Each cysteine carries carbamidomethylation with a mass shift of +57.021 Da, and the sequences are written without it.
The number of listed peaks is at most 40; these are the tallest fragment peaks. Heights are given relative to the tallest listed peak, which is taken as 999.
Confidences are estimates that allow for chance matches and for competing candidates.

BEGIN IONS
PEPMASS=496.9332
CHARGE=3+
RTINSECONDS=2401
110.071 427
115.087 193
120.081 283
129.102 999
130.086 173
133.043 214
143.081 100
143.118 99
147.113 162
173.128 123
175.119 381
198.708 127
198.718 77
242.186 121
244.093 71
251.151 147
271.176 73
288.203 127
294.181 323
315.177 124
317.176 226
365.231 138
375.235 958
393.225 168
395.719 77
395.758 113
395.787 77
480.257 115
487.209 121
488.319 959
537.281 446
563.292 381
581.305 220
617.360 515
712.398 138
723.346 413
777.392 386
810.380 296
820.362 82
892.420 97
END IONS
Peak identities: 175.119 y1, 288.203 y2, 375.235 y3, 488.319 y4, 617.360 y5, 777.392 y6, 892.420 y7, 242.186 b2, 712.398 b6, 271.176 y2-NH3, 133.043 Imm-C(cam)
Best hit: LKLNQDCELSIR - 0.99
Calculated monoisotopic mass: 1487.7766 Da
Mass error: +0.8 ppm
Bonds covered: 8 of 11
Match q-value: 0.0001
Measured neutral mass: 1487.778 Da
Likely also present: AALHSTPSGEGWFK (3+, m/z 496.58): 143.081 b2, 147.113 y1, 294.181 y2, 393.225 b4, 480.257 b5, 537.281 y4, 581.305 b6, 723.346 y6, 810.380 y7

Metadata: This sample is of Schistosoma mansoni origin. Conditions of this sample: material: esophageal fragment; time: adult, 45 days after mouse infection. Proteins were digested with trypsin.